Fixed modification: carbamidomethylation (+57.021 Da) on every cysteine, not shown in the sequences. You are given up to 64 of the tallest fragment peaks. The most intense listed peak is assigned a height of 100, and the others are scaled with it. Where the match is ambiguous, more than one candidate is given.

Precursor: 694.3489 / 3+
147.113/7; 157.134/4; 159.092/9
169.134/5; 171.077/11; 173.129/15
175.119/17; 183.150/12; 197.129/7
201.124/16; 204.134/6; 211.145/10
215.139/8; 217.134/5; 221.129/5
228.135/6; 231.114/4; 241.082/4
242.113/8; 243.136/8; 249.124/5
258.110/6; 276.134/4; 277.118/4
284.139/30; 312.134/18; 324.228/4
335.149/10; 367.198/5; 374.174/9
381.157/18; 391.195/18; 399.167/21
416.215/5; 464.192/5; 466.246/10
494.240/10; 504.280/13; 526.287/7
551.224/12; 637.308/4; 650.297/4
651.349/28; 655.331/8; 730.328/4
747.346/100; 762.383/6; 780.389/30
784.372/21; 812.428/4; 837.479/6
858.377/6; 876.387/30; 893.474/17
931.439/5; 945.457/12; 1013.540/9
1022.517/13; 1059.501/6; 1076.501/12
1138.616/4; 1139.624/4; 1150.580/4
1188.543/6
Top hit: PILSDEEFQELEFLSER
How sure: 0.90
Molecular formula: C93H141N21O33
Error: +11.9 ppm
Stretches of unproven order: P1-I2, S4-D5, S15-E16
Fragment annotation: y1 (175.119), a2 (183.150), b2 (211.145), b3 (324.228), y3 (391.195), y4 (504.280), b5 (526.287), y5 (651.349), b6 (655.331), y6-H2O (762.383), y6 (780.389), b7 (784.372), y7 (893.474), b8 (931.439), y8 (1022.517), b9 (1059.501), y9 (1150.580), b10 (1188.543)

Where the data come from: Digestion enzyme: trypsin. Precursors were fragmented using HCD.